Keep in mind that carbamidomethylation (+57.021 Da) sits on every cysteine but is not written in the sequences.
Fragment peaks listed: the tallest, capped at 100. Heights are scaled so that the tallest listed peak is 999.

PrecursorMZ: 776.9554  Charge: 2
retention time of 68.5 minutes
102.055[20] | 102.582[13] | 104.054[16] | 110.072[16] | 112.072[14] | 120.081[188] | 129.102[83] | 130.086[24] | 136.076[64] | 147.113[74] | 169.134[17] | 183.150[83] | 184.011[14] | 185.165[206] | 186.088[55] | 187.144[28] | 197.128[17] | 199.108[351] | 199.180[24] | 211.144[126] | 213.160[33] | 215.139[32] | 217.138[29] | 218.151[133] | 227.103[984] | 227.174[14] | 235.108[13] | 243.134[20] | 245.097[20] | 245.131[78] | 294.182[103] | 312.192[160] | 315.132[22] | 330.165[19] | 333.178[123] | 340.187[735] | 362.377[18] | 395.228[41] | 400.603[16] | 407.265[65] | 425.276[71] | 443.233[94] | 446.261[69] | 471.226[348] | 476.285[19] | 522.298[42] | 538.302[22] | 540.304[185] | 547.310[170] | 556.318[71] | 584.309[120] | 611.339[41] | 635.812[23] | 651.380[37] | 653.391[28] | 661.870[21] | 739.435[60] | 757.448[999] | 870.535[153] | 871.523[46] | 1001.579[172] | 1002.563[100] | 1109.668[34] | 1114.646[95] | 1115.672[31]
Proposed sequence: VLPEIMIPLTIDAK (confident)
Elemental formula: C72H125N15O20S; Monoisotopic mass: 1551.8946 Da; Mass error: +1.1 ppm; Matched intensity: 59%; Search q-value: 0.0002; Neutral mass: 1551.896 Da
Explained peaks: y(1) = 147.11, y(2) = 218.15, y(3) = 333.18, y(4) = 446.26, y(5) = 547.31, y(7) = 757.45, y(8) = 870.54, y(9) = 1001.58, y(10) = 1114.65, b(2) = 213.16, y(1)-18 = 129.10, y(1)-17 = 130.09, y(7)-18 = 739.44, y(12)-18^2+ = 661.87, a(2) = 185.17, int. PLT-18 = 294.18, int. PLT = 312.19, int. TID = 330.17, int. LPE = 340.19, int. IPLT = 425.28, int. PEIM = 471.23, int. PLTID = 540.30, int. PEIMI = 584.31, int. PLTIDA = 611.34, imm. E = 102.06, imm. M = 104.05

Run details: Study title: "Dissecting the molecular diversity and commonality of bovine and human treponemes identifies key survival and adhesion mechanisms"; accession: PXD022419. Protein cleavage by trypsin. MS instrument: Q Exactive.